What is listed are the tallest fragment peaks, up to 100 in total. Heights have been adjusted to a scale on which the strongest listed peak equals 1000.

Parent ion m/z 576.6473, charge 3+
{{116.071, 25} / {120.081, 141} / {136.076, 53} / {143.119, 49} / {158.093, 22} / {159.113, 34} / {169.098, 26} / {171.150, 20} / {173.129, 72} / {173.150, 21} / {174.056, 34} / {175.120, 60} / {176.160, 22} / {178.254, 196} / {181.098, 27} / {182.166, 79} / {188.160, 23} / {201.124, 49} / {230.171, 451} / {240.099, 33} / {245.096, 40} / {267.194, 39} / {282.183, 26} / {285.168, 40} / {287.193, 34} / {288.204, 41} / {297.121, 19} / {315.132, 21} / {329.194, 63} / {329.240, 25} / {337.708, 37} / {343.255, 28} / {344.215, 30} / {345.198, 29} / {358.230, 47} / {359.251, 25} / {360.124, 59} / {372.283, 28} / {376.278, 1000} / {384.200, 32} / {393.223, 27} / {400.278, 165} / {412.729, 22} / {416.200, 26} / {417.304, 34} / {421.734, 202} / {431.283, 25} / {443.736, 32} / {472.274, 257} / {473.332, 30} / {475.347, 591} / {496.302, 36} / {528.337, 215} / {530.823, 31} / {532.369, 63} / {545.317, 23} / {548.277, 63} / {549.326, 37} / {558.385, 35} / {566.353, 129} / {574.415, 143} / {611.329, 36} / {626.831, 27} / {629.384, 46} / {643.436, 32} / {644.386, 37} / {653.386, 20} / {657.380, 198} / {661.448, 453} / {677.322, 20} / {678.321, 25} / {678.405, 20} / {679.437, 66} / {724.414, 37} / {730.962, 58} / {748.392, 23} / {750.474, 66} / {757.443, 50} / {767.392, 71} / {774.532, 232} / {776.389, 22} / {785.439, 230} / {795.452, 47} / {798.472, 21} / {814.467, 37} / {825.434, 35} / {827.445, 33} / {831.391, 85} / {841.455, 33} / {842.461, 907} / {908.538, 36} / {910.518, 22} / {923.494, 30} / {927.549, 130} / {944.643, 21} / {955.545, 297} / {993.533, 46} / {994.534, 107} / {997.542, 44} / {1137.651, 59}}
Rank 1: (tmt)-QNPM(ox)DFALW(kyn)K(tmt) (90%)
PTMs: a TMT 6/10/11-plex tag on the N-terminus, oxidation on M4, oxidation to kynurenine on W9 and a TMT 6/10/11-plex tag on K10; Precursor error: +4.8 ppm; Bonds covered: 7 of 9; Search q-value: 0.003; Source protein: Cysteine--tRNA ligase (cysS, B8G1U2); Residues: 176-185; Observed mass: 1726.920 Da; Order not shown by the fragments: P3-D5
Peaks accounted for:
376.278	y1
230.171	cleaved tag
472.274	b2
120.081	F immonium
566.353	y2
831.391	b5
767.392	b5-CH4SO
679.437	y3
750.474	y4
360.124	int. PM(ox)D
358.230	b1
549.326	y2-NH3
359.251	y1-NH3

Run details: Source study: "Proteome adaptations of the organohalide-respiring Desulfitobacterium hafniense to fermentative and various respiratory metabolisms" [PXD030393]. Material from Desulfitobacterium hafniense DCB-2 was analysed. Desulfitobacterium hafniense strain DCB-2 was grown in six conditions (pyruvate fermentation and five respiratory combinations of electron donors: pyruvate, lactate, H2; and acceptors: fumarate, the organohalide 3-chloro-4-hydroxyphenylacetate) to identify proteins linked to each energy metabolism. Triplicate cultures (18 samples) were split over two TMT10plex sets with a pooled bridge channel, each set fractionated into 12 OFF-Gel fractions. The sample: strain: DCB-2; material: cells; extract: OFF-Gel peptide fraction; fraction: 06. Protein cleavage by trypsin. Fragmentation by HCD; spectra measured on Orbitrap Fusion Lumos.